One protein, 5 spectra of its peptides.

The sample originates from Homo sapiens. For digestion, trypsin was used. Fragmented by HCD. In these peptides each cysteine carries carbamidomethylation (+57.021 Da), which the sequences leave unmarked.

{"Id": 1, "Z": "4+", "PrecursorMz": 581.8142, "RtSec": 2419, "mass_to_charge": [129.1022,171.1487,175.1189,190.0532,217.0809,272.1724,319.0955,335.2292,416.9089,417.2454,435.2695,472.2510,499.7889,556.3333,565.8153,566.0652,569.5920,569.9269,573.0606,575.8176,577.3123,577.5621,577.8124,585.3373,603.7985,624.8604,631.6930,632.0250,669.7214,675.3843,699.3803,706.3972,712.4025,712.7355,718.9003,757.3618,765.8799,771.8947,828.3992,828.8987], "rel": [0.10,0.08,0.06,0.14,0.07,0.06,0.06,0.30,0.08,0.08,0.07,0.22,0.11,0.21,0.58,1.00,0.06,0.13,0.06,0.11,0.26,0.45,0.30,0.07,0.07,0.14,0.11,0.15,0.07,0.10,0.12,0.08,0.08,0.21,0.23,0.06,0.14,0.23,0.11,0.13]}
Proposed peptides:
* [Acetyl]-M[Oxidation]ELKQSLSTHLEAEKPLRR, 99%
Labelled peaks: 175.12 y1 | 190.05 b1 | 319.10 b2 | 335.23 y5(2+) | 416.91 y10(3+) | 417.25 y10(3+) M+1 | 435.27 y7(2+) | 499.79 y8(2+) | 556.33 y9(2+) | 565.82 precursor-CH4SO(4+) | 566.07 precursor-CH4SO(4+) M+1 | 577.31 precursor-H2O(4+) | 577.56 precursor-NH3(4+) | 577.81 precursor-NH3(4+) M+1 | 624.86 y10(2+) | 631.69 y16(3+) | 632.03 y16(3+) M+1 | 675.38 y11(2+) | 712.40 y18(3+) | 718.90 y12(2+) | 828.40 b14(2+) | 828.90 b14(2+) M+1

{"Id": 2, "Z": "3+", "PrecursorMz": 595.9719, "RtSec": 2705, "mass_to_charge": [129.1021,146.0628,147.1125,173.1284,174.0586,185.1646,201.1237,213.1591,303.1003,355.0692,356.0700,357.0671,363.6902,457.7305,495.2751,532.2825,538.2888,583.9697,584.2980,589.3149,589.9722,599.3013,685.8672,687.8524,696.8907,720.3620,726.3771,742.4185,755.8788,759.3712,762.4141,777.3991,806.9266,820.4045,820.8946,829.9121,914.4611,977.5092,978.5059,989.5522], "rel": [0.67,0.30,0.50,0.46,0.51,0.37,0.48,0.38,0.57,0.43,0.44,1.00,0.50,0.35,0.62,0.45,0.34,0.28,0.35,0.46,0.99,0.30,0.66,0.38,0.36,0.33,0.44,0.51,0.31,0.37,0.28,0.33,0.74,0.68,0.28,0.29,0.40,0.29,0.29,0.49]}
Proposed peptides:
* [Acetyl]-MELKQSLSTHLEAEK, 99%
Labelled peaks: 129.10 y1-H2O | 146.06 a1 | 147.11 y1 | 173.13 int(SL-CO) | 174.06 b1 | 201.12 int(SL) | 303.10 b2 | 363.69 y6(2+) | 457.73 y8(2+) | 495.28 y13(3+) | 538.29 y14(3+) | 589.31 y5 | 589.97 precursor-H2O(3+) | 599.30 b10(2+) | 685.87 y12(2+) | 720.36 b12(2+) | 726.38 y6 | 742.42 y13(2+) | 755.88 b13(2+) | 759.37 b6 | 806.93 y14(2+) | 820.40 b14(2+) | 914.46 y8

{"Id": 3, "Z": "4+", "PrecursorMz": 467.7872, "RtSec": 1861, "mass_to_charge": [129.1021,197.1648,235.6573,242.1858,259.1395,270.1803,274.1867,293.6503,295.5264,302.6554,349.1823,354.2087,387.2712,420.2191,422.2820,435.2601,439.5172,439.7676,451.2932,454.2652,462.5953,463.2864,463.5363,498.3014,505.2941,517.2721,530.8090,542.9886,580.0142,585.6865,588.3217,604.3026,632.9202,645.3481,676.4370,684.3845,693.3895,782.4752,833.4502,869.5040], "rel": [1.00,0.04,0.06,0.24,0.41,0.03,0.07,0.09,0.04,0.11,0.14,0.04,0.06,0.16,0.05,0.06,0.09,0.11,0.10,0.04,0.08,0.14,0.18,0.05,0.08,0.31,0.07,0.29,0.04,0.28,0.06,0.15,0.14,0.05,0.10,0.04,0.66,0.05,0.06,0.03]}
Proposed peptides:
* IKLKPLDKVTKSPASSR, 99%
Labelled peaks: 242.19 b2 | 259.14 y5(2+) | 270.18 b7(3+) | 293.65 y6-H2O(2+) | 302.66 y6(2+) | 349.18 y3 | 354.21 y10(3+) | 420.22 y4 | 422.28 b11(3+) | 439.52 y16(4+) | 439.77 y16(4+) M+1 | 451.29 b12(3+) | 454.27 int(KPLD) | 462.60 y13(3+) | 463.29 precursor-H2O(4+) | 463.54 precursor-H2O(4+) M+1 | 505.29 y14(3+) | 517.27 y5 | 530.81 y10(2+) | 542.99 y15(3+) | 585.69 y16(3+) | 588.32 y11(2+) | 604.30 y6 | 632.92 b11(2+) | 676.44 b12(2+) | 684.38 y13-H2O(2+) | 693.39 y13(2+) | 833.45 y8

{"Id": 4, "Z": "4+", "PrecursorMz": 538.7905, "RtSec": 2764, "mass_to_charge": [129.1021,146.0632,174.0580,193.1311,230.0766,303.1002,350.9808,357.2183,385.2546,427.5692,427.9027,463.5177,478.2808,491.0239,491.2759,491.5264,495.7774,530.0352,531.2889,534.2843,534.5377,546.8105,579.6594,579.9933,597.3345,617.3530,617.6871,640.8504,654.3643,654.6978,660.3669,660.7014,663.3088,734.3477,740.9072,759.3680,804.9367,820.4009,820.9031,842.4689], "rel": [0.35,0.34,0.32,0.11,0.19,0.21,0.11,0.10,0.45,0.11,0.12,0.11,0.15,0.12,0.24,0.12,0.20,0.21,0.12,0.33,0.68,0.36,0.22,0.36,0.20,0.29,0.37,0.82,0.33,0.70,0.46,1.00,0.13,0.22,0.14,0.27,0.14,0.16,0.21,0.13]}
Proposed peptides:
* [Acetyl]-MELKQSLSTHLEAEKPLR, 99%
Labelled peaks: 146.06 a1 | 174.06 b1 | 193.13 y3(2+) | 303.10 b2 | 357.22 y6(2+) | 385.25 y3 | 427.57 y11(3+) | 427.90 y11(3+) M+1 | 478.28 y8(2+) | 534.28 precursor-H2O(4+) | 534.54 precursor-NH3(4+) | 546.81 y9(2+) | 579.66 y15(3+) | 579.99 y15(3+) M+1 | 597.33 y10(2+) | 617.35 y16(3+) | 617.69 y16(3+) M+1 | 640.85 y11(2+) | 660.37 y17(3+) | 660.70 y17(3+) M+1 | 740.91 y13(2+) | 759.37 b6 | 804.94 y14(2+) | 820.40 b14(2+) | 820.90 b14(2+) M+1 | 842.47 y7

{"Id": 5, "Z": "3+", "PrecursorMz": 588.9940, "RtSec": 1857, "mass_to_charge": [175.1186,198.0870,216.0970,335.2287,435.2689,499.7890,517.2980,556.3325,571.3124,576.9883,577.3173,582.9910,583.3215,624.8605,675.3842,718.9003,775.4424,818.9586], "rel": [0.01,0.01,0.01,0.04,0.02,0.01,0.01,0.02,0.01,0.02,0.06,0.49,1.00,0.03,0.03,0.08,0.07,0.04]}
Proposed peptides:
* QSLSTHLEAEKPLRR, 99%
Labelled peaks: 175.12 y1 | 198.09 b2-H2O | 216.10 b2 | 335.23 y5(2+) | 435.27 y7(2+) | 499.79 y8(2+) | 517.30 y13(3+) | 556.33 y9(2+) | 582.99 precursor-H2O(3+) | 583.32 precursor-NH3(3+) | 624.86 y10(2+) | 675.38 y11(2+) | 718.90 y12(2+) | 775.44 y13(2+) | 818.96 y14(2+)

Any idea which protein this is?
bMERB domain-containing protein 1 (BMERB1, Q96MC5).

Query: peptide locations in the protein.
MELKQSLSTHLEAEK (1-15), MELKQSLSTHLEAEKPLR (1-18), MELKQSLSTHLEAEKPLRR (1-19), QSLSTHLEAEKPLRR (5-19), IKLKPLDKVTKSPASSR (154-170).

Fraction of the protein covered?
They cover 18% of the protein, 36 of its 204 residues.